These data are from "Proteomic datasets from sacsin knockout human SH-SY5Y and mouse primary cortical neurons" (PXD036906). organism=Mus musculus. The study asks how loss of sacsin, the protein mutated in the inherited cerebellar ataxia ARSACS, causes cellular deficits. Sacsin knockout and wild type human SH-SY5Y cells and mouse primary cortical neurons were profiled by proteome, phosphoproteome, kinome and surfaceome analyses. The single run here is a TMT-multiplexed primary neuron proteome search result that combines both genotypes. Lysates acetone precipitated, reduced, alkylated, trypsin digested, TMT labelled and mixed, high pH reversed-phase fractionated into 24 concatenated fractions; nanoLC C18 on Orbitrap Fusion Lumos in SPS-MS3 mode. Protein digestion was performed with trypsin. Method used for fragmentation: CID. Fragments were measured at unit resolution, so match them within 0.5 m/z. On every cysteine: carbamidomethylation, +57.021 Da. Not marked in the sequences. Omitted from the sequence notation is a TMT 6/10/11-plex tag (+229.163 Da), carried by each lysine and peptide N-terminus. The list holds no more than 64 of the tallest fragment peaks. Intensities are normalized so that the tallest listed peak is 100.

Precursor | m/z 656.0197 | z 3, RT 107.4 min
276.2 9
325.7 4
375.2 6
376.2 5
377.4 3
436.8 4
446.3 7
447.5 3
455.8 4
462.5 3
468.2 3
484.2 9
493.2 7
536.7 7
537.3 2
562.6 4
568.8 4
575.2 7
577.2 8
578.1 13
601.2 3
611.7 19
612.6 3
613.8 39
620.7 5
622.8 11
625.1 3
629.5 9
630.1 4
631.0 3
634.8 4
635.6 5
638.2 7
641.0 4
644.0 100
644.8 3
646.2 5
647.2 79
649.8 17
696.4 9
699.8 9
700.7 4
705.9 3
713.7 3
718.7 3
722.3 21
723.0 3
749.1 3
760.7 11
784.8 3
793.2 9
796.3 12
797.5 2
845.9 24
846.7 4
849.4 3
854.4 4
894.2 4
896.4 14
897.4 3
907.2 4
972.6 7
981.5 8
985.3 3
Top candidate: QADVQTLSTAFEAVTR 99%
Calculated mass: 1965.0370 Da
Share of listed intensity explained: 27%
Cleavages seen: 8 of 15
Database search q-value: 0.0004
From protein: Membrane-associated phosphatidylinositol transfer protein 1 (Pitpnm1, O35954)
Protein positions: 450-465
Protein's organism: Mus musculus
What each peak is:
276.2	y2 +TR
375.2	y3 +V
446.3	y4 +A
575.2	y5 +E
722.3	y6 +F
793.2	y7 +A
981.5	y9 +ST
622.8	b10^2+
696.4	b11^2+ +F
845.9	b14^2+ +EAV
896.4	b15^2+ +T
613.8	b10-H2O^2+
447.5	y4 M+1